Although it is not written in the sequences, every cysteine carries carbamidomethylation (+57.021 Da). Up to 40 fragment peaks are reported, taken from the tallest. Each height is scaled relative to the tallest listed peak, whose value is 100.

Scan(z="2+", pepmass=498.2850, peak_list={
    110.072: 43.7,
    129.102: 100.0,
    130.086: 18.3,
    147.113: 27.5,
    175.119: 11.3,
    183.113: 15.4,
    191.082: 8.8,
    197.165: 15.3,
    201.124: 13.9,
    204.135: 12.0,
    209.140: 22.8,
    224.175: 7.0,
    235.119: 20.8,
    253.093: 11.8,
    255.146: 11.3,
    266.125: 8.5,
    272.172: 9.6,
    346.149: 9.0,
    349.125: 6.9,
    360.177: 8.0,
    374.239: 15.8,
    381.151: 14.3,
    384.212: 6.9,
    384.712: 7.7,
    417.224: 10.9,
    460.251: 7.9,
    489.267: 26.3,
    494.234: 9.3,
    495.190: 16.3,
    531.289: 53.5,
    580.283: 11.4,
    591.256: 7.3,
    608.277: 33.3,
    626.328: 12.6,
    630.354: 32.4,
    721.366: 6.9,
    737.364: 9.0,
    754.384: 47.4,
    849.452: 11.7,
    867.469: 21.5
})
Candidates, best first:
- KLGAHDNLK (99%)
Protein: Fatty acid-binding protein, intestinal (Fabp2, P55050); Position in protein: 30-38; Organism: Mus musculus; Measured neutral mass: 994.555 Da
Interpreted peaks:
y1 +K	147.113
y3 +NL	374.239
y4 +D	489.267
y5 +H	626.328
y7 +GA	754.384
y8 +L	867.469
b8	849.452
y1-H2O	129.102
y1-NH3	130.086
y7-NH3	737.364
b2-H2O	224.175
b7-NH3²⁺	360.177
internal GAH	266.125
internal GAHD	381.151
immonium H	110.072

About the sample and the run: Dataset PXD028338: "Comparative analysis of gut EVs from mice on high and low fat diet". The biological material was derived from Mus musculus. Small intestine cultured overnight in EV-depleted RPMI; EVs isolated from the conditioned medium by differential ultracentrifugation and sucrose cushion; FASP trypsin digestion; nano-LC C18 Orbitrap positive-mode data-dependent top-15 HCD MS/MS. Experimental condition: material: small intestine-derived extracellular vesicles; treatment: high-fat diet; extract: ultracentrifugation and sucrose cushion EV pellet. Protease used: trypsin. These spectra were measured on Q Exactive HF.